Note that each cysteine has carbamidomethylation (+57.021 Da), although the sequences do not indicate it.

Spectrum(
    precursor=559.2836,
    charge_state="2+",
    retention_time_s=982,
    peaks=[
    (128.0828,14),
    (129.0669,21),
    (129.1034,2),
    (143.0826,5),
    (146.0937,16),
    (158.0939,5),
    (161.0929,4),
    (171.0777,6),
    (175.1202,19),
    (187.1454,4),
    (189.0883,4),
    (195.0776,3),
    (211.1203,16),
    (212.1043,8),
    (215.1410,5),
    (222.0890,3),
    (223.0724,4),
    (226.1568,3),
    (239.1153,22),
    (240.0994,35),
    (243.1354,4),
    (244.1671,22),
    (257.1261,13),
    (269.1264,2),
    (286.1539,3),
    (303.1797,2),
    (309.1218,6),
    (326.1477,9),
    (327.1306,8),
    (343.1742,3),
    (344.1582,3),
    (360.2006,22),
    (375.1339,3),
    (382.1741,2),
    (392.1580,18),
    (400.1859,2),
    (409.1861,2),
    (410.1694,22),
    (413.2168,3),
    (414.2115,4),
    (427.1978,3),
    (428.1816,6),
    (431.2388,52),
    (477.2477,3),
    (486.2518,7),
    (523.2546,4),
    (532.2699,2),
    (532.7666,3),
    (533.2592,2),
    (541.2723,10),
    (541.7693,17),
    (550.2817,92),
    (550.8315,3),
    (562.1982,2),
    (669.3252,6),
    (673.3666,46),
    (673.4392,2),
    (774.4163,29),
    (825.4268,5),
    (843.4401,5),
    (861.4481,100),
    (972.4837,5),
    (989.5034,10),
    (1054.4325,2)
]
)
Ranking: {"QQSTLEAGQR": 0.99}
Chemical formula: C44H76N16O18; Monoisotopic mass: 1116.5523 Da; Precursor error: +0.3 ppm; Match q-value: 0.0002; Organism: Trichoplusia ni; Precursor neutral mass: 1116.553 Da
Ions assigned: 129.0669 internal-AG, 158.0939 y1-NH3, 161.0929 internal-ST-CO, 171.0777 internal-ST-H2O, 175.1202 y1, 187.1454 internal-TL-CO, 189.0883 internal-ST, 215.1410 internal-TL, 239.1153 b2-H2O, 240.0994 b2-NH3, 243.1354 internal-LE, 257.1261 b2, 286.1539 y2-NH3, 303.1797 y2, 326.1477 b3-H2O, 327.1306 b3-NH3, 343.1742 y3-NH3, 344.1582 b3, 360.2006 y3, 414.2115 y4-NH3, 427.1978 b4-H2O, 428.1816 b4-NH3, 431.2388 y4, 486.2518 y9-H2O++, 550.2817 p-H2O++, 669.3252 b6-H2O, 673.3666 y6, 774.4163 y7, 843.4401 y8-H2O, 861.4481 y8, 972.4837 y9-NH3, 989.5034 y9

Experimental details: The sample analysed here came from Trichoplusia ni. Sample conditions: strain: High Five cells; material: purified recombinant human UBR4/KCMF1/CALM1 complex with copurified insect proteins; extract: HisTrap affinity and size-exclusion purification. Proteolytic enzyme: trypsin. Precursors were fragmented using HCD; instrument: Orbitrap Exploris 480.